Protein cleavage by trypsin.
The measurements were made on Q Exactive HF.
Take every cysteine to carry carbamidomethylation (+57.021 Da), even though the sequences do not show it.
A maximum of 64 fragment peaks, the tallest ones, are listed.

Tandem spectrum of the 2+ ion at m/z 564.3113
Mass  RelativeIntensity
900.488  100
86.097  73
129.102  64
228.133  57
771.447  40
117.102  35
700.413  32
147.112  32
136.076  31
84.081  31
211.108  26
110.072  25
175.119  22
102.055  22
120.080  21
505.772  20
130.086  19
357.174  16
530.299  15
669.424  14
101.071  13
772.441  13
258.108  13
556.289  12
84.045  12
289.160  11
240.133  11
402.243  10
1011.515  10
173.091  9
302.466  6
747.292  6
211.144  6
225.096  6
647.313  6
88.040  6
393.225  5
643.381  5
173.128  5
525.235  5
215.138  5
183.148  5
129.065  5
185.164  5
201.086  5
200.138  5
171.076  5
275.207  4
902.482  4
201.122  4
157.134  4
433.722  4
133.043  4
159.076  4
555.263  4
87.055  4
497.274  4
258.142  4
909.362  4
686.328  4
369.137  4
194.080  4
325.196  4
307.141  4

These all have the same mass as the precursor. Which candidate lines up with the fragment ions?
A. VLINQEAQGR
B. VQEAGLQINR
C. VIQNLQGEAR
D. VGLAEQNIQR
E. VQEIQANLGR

The peptide is VQEAGLQINR (B). Ion matches (b and y): 1 for A, 10 for B, 1 for C, 2 for D and 6 for E.

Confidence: near certain, 99%
Matched peaks:
ion	m/z
y1	175.119
y2	289.160
y3	402.243
y4	530.299
y5	643.381
y6	700.413
y7	771.447
y8	900.488
b2	228.133
b3	357.174
y9-NH3	1011.515
y9-H2O++	505.772
b2-NH3	211.108
a2	200.138
int AG	129.065
int EA-CO	173.091
int EA	201.086
int QE	258.108
imm. E-H2O	84.045
imm. L/I	86.097
imm. N	87.055
imm. Q	101.071
imm. E	102.055